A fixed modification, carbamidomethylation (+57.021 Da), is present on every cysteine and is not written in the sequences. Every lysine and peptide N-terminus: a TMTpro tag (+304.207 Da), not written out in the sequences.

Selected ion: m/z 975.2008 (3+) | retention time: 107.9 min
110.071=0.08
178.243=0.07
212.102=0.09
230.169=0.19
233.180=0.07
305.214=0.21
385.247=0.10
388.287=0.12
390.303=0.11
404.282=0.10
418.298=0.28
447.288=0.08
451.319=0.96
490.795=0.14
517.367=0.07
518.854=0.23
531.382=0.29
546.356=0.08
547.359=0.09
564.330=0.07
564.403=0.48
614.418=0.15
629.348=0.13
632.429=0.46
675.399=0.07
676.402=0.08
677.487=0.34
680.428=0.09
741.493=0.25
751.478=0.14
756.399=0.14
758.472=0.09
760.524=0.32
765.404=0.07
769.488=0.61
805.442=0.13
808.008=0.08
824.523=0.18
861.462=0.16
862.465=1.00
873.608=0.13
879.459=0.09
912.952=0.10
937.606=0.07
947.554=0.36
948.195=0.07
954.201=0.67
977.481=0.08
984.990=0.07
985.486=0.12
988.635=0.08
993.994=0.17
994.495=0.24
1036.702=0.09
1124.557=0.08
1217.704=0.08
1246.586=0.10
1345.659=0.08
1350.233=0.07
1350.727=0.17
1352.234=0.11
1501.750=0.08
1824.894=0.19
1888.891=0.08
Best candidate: no peptide assigned

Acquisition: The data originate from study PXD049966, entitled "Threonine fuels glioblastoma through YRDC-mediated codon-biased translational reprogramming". The sample was obtained from Homo sapiens. The sample: strain: GSC456; material: glioblastoma stem cells; health: glioblastoma; fraction: 04. Protein digestion was performed with trypsin. Instrument: Orbitrap Fusion Lumos; fragmentation: HCD.